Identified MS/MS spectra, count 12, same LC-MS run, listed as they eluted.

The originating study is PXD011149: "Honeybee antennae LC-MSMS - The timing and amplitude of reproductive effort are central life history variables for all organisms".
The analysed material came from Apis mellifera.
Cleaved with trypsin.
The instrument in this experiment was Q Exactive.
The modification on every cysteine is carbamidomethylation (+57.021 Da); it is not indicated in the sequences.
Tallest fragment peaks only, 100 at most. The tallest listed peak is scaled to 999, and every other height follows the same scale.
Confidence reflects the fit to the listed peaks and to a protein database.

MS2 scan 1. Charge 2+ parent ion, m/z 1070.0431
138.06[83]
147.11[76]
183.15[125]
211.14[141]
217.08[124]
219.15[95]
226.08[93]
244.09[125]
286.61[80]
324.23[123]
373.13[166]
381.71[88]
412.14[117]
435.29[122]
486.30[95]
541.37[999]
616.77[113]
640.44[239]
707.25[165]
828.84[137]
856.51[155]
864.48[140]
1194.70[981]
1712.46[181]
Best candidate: AVNEEGESEPLQTDVPIIAK
P(correct): 90%
Mods: none
Precursor error: -1.2 ppm
Backbone bonds with an ion: 5 of 19
Protein match: non-specific serine/threonine protein kinase (LOC409821, A0A7M7KXL5)
Peaks accounted for: y1 at 147.11; int(PL-28) at 183.15; int(PL) at 211.14; int(ES) at 217.08; int(NE-18) at 226.08; int(NE) at 244.09; int(PII) at 324.23; int(NEE) at 373.13; y5 at 541.37; y6 at 640.44; y8 at 856.51; y11 at 1194.70

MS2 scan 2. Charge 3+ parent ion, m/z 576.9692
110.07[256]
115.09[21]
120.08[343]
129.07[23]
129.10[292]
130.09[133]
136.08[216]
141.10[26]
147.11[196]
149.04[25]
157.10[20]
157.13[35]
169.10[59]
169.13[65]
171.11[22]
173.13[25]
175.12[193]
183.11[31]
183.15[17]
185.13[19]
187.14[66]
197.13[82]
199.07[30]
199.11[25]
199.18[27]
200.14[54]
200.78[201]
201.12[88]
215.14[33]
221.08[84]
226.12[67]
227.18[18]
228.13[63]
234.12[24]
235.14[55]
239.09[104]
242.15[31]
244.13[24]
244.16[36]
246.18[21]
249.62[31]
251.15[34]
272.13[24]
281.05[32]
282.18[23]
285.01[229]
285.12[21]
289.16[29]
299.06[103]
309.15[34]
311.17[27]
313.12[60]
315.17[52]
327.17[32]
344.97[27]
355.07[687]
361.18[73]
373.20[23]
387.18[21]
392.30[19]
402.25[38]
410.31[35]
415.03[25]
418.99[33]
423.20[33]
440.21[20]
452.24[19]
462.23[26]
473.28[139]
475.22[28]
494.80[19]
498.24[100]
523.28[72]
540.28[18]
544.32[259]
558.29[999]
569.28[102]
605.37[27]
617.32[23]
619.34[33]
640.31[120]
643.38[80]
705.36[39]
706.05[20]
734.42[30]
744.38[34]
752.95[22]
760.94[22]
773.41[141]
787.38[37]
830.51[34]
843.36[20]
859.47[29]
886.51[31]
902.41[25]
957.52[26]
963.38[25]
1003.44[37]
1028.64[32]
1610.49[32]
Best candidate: DKALQNAESEVAALNR
P(correct): 90%
Mods: none
Precursor error: +3.2 ppm
Backbone bonds with an ion: 9 of 15
Protein match: Tropomyosin isoform X4 (LOC408583, A0A7M7MXF7)
Peaks accounted for: y1 at 175.12; b2-18 at 226.12; b2 at 244.13; y2-17 at 272.13; y2 at 289.16; b3 at 315.17; b6-17^2+ at 327.17; y3 at 402.25; y4 at 473.28; y5 at 544.32; y6 at 643.38; y8 at 859.47

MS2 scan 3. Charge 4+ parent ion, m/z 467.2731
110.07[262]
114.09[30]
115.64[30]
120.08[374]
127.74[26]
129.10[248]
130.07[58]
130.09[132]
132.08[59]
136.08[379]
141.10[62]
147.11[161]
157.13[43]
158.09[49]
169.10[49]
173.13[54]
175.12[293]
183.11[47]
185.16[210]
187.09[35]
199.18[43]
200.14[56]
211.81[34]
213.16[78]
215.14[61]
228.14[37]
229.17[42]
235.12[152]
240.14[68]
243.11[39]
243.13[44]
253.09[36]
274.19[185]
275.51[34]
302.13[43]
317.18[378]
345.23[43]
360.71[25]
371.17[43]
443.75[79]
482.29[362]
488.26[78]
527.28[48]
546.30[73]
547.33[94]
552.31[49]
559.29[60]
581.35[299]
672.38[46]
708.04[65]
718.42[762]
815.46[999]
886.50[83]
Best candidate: IVLENANILAPHVHGIR
P(correct): 99%
Mods: none
Precursor error: -0.1 ppm
Backbone bonds with an ion: 8 of 16
Protein match: Inositol-1-monophosphatase (LOC409693, A0A7M7R5M5)
Peaks accounted for: immonium H at 110.07; int(AP-28) at 141.10; y1-17 at 158.09; int(AP) at 169.10; y1 at 175.12; a2 at 185.16; int(NI-28) at 200.14; b2 at 213.16; int(LE-28) at 215.14; int(NI) at 228.14; int(PH) at 235.12; int(LE) at 243.13; y3 at 345.23; y8^2+ at 443.75; y4 at 482.29; y5 at 581.35; y6 at 718.42; y7 at 815.46; y8 at 886.50

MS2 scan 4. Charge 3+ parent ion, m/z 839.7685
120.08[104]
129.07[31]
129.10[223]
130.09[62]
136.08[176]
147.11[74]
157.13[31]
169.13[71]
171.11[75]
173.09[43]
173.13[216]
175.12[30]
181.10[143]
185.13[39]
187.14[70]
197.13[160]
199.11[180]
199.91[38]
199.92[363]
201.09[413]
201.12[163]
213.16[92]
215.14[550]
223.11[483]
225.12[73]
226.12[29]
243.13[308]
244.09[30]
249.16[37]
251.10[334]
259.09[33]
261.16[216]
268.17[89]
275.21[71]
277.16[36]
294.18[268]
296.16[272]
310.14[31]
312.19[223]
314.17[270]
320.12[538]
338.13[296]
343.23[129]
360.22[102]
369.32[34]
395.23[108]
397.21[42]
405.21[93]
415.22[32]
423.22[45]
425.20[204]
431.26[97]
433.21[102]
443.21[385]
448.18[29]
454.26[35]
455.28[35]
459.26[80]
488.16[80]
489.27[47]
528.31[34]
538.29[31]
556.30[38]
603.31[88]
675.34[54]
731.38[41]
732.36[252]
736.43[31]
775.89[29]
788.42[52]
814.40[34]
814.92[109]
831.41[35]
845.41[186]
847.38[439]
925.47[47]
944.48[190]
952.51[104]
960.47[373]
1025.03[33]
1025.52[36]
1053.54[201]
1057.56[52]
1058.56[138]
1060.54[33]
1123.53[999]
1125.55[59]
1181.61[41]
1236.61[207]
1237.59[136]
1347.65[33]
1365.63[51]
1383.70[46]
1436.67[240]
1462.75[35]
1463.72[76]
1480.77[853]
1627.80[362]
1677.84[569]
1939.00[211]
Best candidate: SYSIQPTIFPTTQTSENSFIKK
P(correct): 99%
Mods: none
Precursor error: +1.5 ppm
Backbone bonds with an ion: 11 of 21
Protein match: NADPH--cytochrome P450 reductase (LOC724870, A0A7M7H363)
Peaks accounted for: immonium F at 120.08; y1-18 at 129.10; y1-17 at 130.09; immonium Y at 136.08; y1 at 147.11; a2 at 223.11; b2 at 251.10; y2 at 275.21; int(PTI-18) at 294.18; a3 at 310.14; int(PTI) at 312.19; b3-18 at 320.12; b3 at 338.13; b4-18 at 433.21; int(PTIF) at 459.26; y13-17^2+ at 732.36; y6 at 736.43; y8 at 952.51; y18-18^2+ at 1025.03; y18-17^2+ at 1025.52; y9 at 1053.54; y10 at 1181.61; y12 at 1383.70; y13-18 at 1462.75; y13-17 at 1463.72; y13 at 1480.77; y17 at 1939.00
Apparently also in the isolation window: EIAEIYLDENEVNK, 2+, precursor 839.91. Ions: b2 at 243.13; y2 at 261.16; b3 at 314.17; y3 at 360.22; b4 at 443.21; y4 at 489.27; b5 at 556.30; y5 at 603.31; y7 at 847.38; y8 at 960.47; y9 at 1123.53; y10 at 1236.61

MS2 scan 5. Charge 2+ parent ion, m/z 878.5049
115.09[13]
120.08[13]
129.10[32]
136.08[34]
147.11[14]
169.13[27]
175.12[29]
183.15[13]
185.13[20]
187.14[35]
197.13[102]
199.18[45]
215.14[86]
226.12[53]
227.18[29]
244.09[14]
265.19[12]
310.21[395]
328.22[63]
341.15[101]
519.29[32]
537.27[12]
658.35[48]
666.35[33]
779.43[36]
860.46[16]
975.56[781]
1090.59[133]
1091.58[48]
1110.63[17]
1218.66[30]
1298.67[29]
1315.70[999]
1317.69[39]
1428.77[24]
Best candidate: LTIIPQDPVLFSGSLR
P(correct): 99%
Mods: none
Precursor error: +1.2 ppm
Backbone bonds with an ion: 10 of 15
Protein match: ABC-type glutathione-S-conjugate transporter (LOC412217, A0A7M7GLJ8)
Peaks accounted for: immonium F at 120.08; y1 at 175.12; a2 at 187.14; b2-18 at 197.13; int(II-28) at 199.18; b2 at 215.14; int(PQ) at 226.12; int(II) at 227.18; int(QD) at 244.09; b3-18 at 310.21; b3 at 328.22; int(PQD) at 341.15; y5 at 519.29; int(PQDPV) at 537.27; y12^2+ at 658.35; y6 at 666.35; y7 at 779.43; y9 at 975.56; y10 at 1090.59; y11 at 1218.66; y12-17 at 1298.67; y12 at 1315.70; y13 at 1428.77

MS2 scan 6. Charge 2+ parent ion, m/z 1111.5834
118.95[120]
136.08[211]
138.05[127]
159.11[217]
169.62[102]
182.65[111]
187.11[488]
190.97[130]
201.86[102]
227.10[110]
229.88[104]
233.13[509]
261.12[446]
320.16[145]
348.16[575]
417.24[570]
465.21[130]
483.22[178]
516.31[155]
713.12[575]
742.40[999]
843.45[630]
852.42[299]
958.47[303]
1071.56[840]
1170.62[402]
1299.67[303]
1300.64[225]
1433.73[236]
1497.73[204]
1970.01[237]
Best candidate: SVIPYSYLEVLDTPEVAQAK
P(correct): 90%
Mods: none
Precursor error: +0.2 ppm
Backbone bonds with an ion: 9 of 19
Protein match: Cuticle protein 18.7 (100576916, A0A7M7LPA5)
Peaks accounted for: immonium Y at 136.08; a2 at 159.11; b2 at 187.11; int(PE) at 227.10; int(PY-28) at 233.13; int(PY) at 261.12; int(PYS) at 348.16; y4 at 417.24; y5 at 516.31; y7 at 742.40; y8 at 843.45; y9 at 958.47; y10 at 1071.56; y11 at 1170.62; y12 at 1299.67

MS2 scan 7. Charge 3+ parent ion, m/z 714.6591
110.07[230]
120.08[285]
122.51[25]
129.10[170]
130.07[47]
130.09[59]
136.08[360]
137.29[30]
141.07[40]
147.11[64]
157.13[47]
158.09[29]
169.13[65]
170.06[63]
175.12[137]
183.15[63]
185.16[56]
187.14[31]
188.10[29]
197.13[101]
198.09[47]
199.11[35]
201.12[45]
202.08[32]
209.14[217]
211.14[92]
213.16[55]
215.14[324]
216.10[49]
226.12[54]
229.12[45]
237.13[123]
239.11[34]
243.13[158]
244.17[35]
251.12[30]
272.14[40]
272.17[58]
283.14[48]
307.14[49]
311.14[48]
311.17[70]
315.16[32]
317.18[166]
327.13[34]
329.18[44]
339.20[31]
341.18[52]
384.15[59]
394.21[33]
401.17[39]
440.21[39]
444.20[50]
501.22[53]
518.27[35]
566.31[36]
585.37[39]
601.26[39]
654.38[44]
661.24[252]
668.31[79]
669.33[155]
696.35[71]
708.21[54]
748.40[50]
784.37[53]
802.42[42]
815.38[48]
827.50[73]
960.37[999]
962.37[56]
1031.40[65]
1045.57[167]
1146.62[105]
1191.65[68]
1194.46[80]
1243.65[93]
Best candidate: LENTLVMFYAPW(ox)CGHCK
P(correct): 85%
Lower-ranked matches: LENTLVMFYAP(ox)WCGHCK (10%)
Positional isomers that this scan does not fully resolve.
Mods: oxidation on W12
Precursor error: +1.0 ppm
Backbone bonds with an ion: 9 of 16
Protein match: Protein disulfide-isomerase (LOC409911, A0A7M7TFL1)
Peaks accounted for for the first candidate: immonium H at 110.07; immonium F at 120.08; y1-18 at 129.10; y1-17 at 130.09; immonium Y at 136.08; y1 at 147.11; int(LV-28) at 185.16; int(NT-28) at 188.10; int(NT-18) at 198.09; int(LV) at 213.16; a2 at 215.14; int(NT) at 216.10; b2 at 243.13; int(FY-28) at 283.14; y2 at 307.14; int(FY) at 311.14; a3 at 329.18; b4-18 at 440.21; y3 at 444.20; y4 at 501.22; y5 at 661.24; y7 at 960.37; y8 at 1031.40; y9 at 1194.46

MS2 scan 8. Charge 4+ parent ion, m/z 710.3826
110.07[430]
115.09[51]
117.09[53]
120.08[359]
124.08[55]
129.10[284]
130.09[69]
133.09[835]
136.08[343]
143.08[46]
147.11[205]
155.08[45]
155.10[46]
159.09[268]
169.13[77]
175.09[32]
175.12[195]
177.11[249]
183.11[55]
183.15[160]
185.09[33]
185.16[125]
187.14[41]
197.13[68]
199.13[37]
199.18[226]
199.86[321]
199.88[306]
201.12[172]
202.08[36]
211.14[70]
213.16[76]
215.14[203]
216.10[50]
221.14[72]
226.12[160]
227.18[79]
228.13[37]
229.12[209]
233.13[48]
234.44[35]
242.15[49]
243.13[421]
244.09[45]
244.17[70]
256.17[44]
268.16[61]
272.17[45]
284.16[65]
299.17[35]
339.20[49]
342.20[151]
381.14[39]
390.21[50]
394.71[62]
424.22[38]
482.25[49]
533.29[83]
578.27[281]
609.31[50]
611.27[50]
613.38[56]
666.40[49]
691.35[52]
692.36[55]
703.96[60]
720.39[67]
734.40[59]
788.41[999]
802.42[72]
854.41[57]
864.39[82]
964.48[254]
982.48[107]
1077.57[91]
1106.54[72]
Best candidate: LLDLDPNKVNIHGGAVSLGHPIGMSGAR
P(correct): 90%
Mods: none
Precursor error: +1.5 ppm
Backbone bonds with an ion: 9 of 27
Protein match: acetyl-CoA C-acetyltransferase (LOC726218, A0A7M7MX98)
Peaks accounted for: immonium H at 110.07; y1 at 175.12; a2 at 199.18; int(SGA) at 216.10; b2 at 227.18; int(GAV) at 228.13; int(PIG) at 268.16; b3 at 342.20; y4 at 390.21; y8^2+ at 394.71; y6 at 578.27; y7 at 691.35; y8 at 788.41; y17^2+ at 802.42; y10-18 at 964.48; y10 at 982.48; y11-18 at 1077.57

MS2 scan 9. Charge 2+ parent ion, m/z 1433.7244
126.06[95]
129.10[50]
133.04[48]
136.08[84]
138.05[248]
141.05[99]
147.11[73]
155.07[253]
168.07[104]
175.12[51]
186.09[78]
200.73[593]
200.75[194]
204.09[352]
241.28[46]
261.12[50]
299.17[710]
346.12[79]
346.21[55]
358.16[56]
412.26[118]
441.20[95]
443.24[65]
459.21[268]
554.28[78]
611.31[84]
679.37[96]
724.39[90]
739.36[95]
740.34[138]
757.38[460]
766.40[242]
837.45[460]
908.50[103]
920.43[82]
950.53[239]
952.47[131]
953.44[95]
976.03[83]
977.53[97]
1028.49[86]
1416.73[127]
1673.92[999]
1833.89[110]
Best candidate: NAILTDEIYCPPETSVLLASYAVQAK
P(correct): 90%
Mods: only the fixed ones
Precursor error: -4.5 ppm
Backbone bonds with an ion: 11 of 25
Protein match: Moesin/ezrin/radixin homolog 1 (LOC412799, A0A7M7LRJ2)
Peaks accounted for: y1-18 at 129.10; immonium Y at 136.08; y1 at 147.11; b2 at 186.09; b3 at 299.17; y3 at 346.21; int(DEI) at 358.16; b4 at 412.26; int(LTDE) at 459.21; b6-17 at 611.31; y6 at 679.37; b7-18 at 739.36; b7-17 at 740.34; b7 at 757.38; y7 at 766.40; y8 at 837.45; y9 at 950.53; y16 at 1673.92

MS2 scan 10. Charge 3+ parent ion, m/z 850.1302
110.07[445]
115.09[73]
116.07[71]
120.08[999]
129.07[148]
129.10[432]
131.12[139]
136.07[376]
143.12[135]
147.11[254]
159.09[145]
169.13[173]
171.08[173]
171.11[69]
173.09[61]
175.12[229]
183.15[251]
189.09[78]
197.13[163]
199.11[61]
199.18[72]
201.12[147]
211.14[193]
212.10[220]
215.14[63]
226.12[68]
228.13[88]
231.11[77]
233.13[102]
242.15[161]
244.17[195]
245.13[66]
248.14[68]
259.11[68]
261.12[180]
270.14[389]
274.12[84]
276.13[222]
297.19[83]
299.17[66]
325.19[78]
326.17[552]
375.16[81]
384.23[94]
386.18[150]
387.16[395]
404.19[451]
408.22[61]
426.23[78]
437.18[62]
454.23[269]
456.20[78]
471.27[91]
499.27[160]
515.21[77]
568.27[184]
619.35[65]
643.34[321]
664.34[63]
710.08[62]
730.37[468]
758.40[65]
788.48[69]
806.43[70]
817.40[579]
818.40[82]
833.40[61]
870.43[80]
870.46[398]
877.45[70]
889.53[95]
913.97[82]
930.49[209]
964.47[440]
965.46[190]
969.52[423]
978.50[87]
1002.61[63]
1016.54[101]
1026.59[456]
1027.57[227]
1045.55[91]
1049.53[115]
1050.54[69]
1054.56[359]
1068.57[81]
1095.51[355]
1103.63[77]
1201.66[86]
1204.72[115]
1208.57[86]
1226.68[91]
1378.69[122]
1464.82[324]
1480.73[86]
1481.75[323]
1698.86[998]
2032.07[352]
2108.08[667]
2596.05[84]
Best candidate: QFQIPGGLENPYTTLTALDLTKK
P(correct): 90%
Mods: none
Precursor error: +4.0 ppm
Backbone bonds with an ion: 9 of 22
Protein match: Alpha-actinin, sarcomeric (LOC725782, A0A7M7MQ39)
Peaks accounted for: immonium F at 120.08; y1-18 at 129.10; immonium Y at 136.07; y1 at 147.11; int(PGG) at 212.10; int(GGL) at 228.13; a2 at 248.14; b2-17 at 259.11; b2 at 276.13; int(IPGG) at 325.19; int(NPY) at 375.16; b3-18 at 386.18; b3-17 at 387.16; b3 at 404.19; int(LENP) at 454.23; b4-18 at 499.27; int(PGGLEN) at 568.27; y7 at 788.48; y8 at 889.53; y17-18^2+ at 930.49; y9 at 1002.61; y19^2+ at 1016.54; y22-18^2+ at 1201.66; y11 at 1204.72; y13 at 1464.82; y19 at 2032.07
Apparently also in the isolation window: LCYVALDFEQEMATAAASTSLEK, 3+, precursor 850.07. Ions: b2 at 274.12; b3 at 437.18; y6 at 664.34; y9 at 877.45; y10 at 978.50

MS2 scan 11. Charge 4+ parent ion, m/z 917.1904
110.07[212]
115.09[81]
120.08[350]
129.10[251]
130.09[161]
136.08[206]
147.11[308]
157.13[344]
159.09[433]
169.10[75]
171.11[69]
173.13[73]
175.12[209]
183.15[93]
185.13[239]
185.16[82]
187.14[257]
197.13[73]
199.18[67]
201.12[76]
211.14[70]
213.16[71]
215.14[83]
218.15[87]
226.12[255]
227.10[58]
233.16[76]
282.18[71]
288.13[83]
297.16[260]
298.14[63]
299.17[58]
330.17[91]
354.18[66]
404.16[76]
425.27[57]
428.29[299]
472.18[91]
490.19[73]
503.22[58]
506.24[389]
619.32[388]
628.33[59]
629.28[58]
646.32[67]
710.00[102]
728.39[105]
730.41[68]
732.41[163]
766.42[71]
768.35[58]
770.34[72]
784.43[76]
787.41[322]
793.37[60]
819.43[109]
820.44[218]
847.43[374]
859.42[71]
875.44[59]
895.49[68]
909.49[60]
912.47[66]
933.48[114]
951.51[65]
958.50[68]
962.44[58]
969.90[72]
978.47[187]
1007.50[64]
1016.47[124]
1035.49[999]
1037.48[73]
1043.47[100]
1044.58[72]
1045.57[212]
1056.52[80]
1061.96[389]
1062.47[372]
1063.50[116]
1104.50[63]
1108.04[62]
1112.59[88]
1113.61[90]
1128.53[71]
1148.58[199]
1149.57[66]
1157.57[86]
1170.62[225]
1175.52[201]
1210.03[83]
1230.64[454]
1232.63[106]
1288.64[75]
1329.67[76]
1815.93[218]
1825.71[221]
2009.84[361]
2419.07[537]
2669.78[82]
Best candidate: AIIDCGFEHPSEVQHECIPQAVLGMDILCQAK
P(correct): 90%
Mods: only the fixed ones
Precursor error: +4.9 ppm
Backbone bonds with an ion: 14 of 31
Protein match: RNA helicase (LOC552515, A0A7M7RBS2)
Peaks accounted for: immonium H at 110.07; immonium F at 120.08; y1-18 at 129.10; y1-17 at 130.09; y1 at 147.11; a2 at 157.13; int(AV) at 171.11; int(IP-28) at 183.15; b2 at 185.13; int(VL-28) at 185.16; y2-17 at 201.12; int(IP) at 211.14; int(VL) at 213.16; y2 at 218.15; int(PQ) at 226.12; int(PQA) at 297.16; y4 at 506.24; y5 at 619.32; y6 at 732.41; y15-17^2+ at 820.44; y7 at 847.43; y8 at 978.47; b27^3+ at 1016.47; y9 at 1035.49; b9 at 1043.47; b18^2+ at 1061.96; y10 at 1148.58; b21^2+ at 1210.03; y11-17 at 1230.64; b17 at 2009.84; b21 at 2419.07

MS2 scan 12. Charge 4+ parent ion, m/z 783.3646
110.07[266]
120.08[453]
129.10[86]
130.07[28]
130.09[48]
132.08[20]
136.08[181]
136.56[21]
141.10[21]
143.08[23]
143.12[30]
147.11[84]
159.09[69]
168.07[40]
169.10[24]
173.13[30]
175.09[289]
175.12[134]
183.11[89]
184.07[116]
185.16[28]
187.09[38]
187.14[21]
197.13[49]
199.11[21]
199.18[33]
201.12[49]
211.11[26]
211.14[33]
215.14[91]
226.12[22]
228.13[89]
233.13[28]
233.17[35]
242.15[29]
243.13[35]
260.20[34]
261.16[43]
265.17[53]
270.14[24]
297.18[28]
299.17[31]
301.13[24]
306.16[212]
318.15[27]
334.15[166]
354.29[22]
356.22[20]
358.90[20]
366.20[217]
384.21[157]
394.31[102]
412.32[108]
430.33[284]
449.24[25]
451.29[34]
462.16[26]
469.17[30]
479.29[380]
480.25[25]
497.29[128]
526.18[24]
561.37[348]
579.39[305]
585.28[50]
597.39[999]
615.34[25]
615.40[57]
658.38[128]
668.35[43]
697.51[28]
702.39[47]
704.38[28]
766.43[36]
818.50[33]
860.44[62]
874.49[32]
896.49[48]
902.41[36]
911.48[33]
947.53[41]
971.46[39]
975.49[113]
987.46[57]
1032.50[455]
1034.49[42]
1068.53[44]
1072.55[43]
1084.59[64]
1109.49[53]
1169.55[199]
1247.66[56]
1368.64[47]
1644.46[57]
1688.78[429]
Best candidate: FWEIISDEHGIDPTGTYHGDSDLQLER
P(correct): 90%
Mods: none
Precursor error: -0.7 ppm
Backbone bonds with an ion: 9 of 26
Protein match: Tubulin beta chain (408782, A0A7M7TEW6)
Peaks accounted for: immonium H at 110.07; immonium F at 120.08; immonium Y at 136.08; immonium W at 159.09; y1 at 175.12; a2 at 306.16; b2 at 334.15; int(SDEH) at 469.17; y10^2+ at 585.28; y5 at 658.38; y7 at 860.44; y16^2+ at 902.41; y18^2+ at 987.46; y9 at 1032.50; y10 at 1169.55; y15 at 1688.78